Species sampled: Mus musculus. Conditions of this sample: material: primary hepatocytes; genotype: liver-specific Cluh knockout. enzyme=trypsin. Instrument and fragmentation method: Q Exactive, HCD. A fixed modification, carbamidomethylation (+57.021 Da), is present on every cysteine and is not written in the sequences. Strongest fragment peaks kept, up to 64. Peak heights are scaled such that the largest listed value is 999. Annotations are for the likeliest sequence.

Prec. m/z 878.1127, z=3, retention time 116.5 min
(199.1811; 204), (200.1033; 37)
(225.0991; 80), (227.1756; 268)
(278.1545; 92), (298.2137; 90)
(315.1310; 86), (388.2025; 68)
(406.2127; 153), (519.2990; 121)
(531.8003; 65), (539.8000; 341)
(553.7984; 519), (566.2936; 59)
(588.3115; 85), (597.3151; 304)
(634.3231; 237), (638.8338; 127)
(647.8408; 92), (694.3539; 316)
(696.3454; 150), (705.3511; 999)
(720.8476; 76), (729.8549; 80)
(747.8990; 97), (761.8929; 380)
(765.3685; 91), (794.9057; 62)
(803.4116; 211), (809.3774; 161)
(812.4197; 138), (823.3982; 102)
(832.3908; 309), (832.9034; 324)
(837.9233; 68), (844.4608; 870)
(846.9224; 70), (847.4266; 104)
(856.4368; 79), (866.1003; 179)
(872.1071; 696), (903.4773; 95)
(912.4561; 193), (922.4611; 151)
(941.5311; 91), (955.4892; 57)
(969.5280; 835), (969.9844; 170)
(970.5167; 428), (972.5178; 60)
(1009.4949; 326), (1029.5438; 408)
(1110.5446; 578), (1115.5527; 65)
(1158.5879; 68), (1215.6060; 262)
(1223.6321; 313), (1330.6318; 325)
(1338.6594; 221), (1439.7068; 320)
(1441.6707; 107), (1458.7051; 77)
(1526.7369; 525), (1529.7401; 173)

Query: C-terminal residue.
R, arginine.

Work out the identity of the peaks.
| m/z | ion |
|---|---|
| 705.3511 | b12++ |
| 969.5280 | b8 |
| 872.1071 | precursor-H2O+++ |
| 1110.5446 | y9 |
| 1526.7369 | y13 |
| 553.7984 | b9++ |
| 761.8929 | b13++ |
| 1009.4949 | y8 |
| 1439.7068 | y12 |
| 694.3539 | y5 |
| 1223.6321 | y10 |
| 832.3908 | y14++ |
| 597.3151 | b10++ |
| 227.1756 | b2 |
| 1338.6594 | y11 |
| 803.4116 | b14-H2O++ |
| 199.1811 | a2 |
| 969.9844 | b17++ |
| 809.3774 | y6 |
| 922.4611 | y7 |
| 696.3454 | b12-H2O++ |
| 812.4197 | b14++ |
| 638.8338 | b11-H2O++ |
| 847.4266 | b15-NH3++ |
| 823.3982 | y14-H2O++ |
| 903.4773 | b16-H2O++ |
| 647.8408 | b11++ |
| 941.5311 | a8 |
| 588.3115 | b10-H2O++ |
| 225.0991 | int SH |
| 846.9224 | b15-H2O++ |
| 1115.5527 | b19++ |
| 566.2936 | y4 |

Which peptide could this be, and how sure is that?
LLRFQSSHHSTDITSLDQYVER
Est. probability: 0.99
Next best: none

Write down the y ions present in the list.
y4, y5, y6, y7, y8, y9, y10, y11, y12, y13 and y14.

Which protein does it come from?
Endoplasmin (Hsp90b1, P08113), residues 509 to 530.

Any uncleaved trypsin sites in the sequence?
missed=1; after R3.

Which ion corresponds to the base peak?
m/z 705.3511, ion b12++, the first 12 residues (LLRFQSSHHSTD), charge 2+.